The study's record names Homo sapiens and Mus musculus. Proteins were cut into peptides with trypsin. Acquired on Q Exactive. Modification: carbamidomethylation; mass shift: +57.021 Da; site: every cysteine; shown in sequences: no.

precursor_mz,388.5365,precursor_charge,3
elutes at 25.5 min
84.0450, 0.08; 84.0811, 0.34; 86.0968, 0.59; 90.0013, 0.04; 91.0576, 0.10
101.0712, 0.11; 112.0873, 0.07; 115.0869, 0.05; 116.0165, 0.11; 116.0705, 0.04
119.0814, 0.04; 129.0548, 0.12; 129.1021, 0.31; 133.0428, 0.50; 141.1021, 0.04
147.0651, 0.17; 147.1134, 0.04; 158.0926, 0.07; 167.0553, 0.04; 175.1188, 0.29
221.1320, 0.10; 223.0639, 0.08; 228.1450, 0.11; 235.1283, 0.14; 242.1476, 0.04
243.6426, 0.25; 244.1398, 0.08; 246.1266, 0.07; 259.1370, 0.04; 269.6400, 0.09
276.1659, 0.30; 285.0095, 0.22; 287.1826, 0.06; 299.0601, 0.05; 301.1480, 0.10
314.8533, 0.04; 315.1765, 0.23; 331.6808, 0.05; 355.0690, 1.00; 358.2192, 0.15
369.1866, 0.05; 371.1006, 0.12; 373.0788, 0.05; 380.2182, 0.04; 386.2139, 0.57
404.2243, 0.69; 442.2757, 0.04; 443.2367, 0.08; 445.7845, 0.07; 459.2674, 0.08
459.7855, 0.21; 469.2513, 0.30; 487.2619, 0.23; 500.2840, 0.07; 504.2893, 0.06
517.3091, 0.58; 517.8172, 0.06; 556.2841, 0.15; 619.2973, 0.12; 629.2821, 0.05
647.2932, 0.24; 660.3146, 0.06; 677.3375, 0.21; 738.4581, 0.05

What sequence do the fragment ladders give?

The precursor at m/z 388.5365, charge 3+, has a neutral mass of 1162.588 Da.

Reading the y ions from the C-terminus, with water plus a proton (19.018) as the start:
y1 175.1188: +156.1010 = R
y2 276.1659: +101.0471 = T
y3 404.2243: +128.0584 = Q
y4 517.3091: +113.0848 = L/I
y5 677.3375: +160.0284 = C(+57.02)
How far from the last y ion to MH+? 486.26 = an unassigned stretch

b series, N-terminal end first, starting from the mass of a proton (1.007):
b2 244.1398: +243.1325 = possibly D + K, or R + S
b3 315.1765: +71.0367 = A
b4 386.2139: +71.0374 = A
b5 487.2619: +101.0480 = T
b6 647.2932: +160.0313 = C(+57.02)

What the steps support is <gap 243.1325>AATCLQTR; they leave the rest open. Leu and Ile weigh the same, so both are written L.

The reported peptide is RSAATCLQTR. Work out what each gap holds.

243.1325: RS, 243.133 by calculation
The whole peptide comes to 1162.588 Da, against 1162.588 measured.

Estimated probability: 0.99
Fragment annotation: y1+ (175.1188) | y2+ (276.1659) | y3+ (404.2243) | y4+ (517.3091) | y5+ (677.3375) | b2+ (244.1398) | b3+ (315.1765) | b3++ (158.0926) | b4+ (386.2139) | b5+ (487.2619) | b6+ (647.2932) | y2-NH3+ (259.1370) | y4-NH3+ (500.2840) | y5-NH3+ (660.3146) | b4-NH3+ (369.1866) | b5-H2O+ (469.2513) | b5-H2O++ (235.1283) | b6-H2O+ (629.2821) | a3+ (287.1826) | a4+ (358.2192) | a5+ (459.2674) | a6+ (619.2973) | internal LQ (242.1476) | immonium Q-NH3 (84.0450) | immonium L/I (86.0968) | immonium Q (101.0712) | immonium R-NH3 (112.0873) | immonium C(cam) (133.0428)